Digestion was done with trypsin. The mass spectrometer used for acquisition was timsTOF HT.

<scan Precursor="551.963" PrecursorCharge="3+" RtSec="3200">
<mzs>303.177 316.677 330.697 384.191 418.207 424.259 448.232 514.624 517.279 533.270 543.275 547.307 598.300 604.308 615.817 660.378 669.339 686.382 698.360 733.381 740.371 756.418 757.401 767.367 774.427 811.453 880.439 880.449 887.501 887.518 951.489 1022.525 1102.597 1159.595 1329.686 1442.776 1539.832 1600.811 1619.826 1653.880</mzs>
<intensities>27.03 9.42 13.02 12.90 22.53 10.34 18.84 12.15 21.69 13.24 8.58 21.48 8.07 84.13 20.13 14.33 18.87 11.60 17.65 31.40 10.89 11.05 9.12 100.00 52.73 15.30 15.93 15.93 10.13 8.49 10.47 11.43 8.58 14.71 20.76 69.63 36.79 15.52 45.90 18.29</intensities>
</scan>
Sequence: NPLVAHAAIYSVDQR (prob. 0.99)
Modifications: none; Formula: C73H116N22O22; Theoretical neutral mass: 1652.8635 Da; Cleavages seen: 14 of 14; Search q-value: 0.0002; Precursor neutral mass: 1652.867 Da; Order not fixed by the main ion series: none
Interpreted peaks:
mz,ion
767.367,y6
604.308,y5
1442.776,y13
774.427,b8
1539.832,y14
303.177,y2
418.207,y3
517.279,y4
1329.686,y12
615.817,y11++
1653.880,p
880.449,y7
1159.595,y10
384.191,y6++
1022.525,y9
756.418,b8-H2O
740.371,b14++
951.489,y8
424.259,b4
316.677,b6++
757.401,b8-NH3
887.518,b9